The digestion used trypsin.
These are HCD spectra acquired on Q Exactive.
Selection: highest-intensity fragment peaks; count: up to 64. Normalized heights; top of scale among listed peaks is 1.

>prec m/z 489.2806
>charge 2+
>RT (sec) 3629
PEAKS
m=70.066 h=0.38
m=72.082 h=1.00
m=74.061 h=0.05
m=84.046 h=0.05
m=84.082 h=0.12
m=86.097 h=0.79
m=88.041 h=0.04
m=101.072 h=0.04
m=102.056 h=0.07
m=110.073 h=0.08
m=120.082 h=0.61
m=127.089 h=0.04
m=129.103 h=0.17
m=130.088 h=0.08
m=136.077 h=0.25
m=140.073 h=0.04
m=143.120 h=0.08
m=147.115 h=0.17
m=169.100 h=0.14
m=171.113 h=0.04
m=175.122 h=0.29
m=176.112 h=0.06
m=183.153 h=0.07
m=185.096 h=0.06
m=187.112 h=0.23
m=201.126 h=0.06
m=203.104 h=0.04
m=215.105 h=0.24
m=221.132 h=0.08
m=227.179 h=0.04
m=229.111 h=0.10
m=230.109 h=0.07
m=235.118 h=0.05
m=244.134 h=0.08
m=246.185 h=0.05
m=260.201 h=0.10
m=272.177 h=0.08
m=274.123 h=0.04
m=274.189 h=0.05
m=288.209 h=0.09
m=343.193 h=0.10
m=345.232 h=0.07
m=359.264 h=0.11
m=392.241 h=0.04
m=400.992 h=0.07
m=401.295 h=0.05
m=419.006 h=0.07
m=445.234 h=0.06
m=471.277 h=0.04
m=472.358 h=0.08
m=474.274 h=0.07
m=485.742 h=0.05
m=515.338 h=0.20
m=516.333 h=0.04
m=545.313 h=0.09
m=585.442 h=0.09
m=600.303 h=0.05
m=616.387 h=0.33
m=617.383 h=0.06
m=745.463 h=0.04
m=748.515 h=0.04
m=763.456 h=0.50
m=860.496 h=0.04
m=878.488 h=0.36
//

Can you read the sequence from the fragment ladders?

Taking the precursor at m/z 489.2806 with its charge of 2+, we get a neutral mass of 976.547 Da.

From a start of water plus a proton (19.018), the y ions read from the C-terminal end:
y1 175.122: +156.104 = R
y2 288.209: +113.087 = L/I
y3 401.295: +113.086 = L/I
y4 515.338: +114.043 = N
y5 616.387: +101.049 = T
y6 763.456: +147.069 = F
y7 878.488: +115.032 = D
From the final y ion to the whole peptide (MH+): 99.07 = V

VDFTNIIR is the matched peptide, and its calculated mass is 976.534 Da. The ladders do not distinguish L from I.

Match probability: 99%
Annotated peaks: immonium V = 72.082, immonium T = 74.061, immonium L/I = 86.097, immonium D = 88.041, immonium F = 120.082, y1 = 175.122, a2 = 187.112, b2 = 215.105, int II = 227.179, y2 = 288.209, y3 = 401.295, y4 = 515.338, y5 = 616.387, y6 = 763.456, y7 = 878.488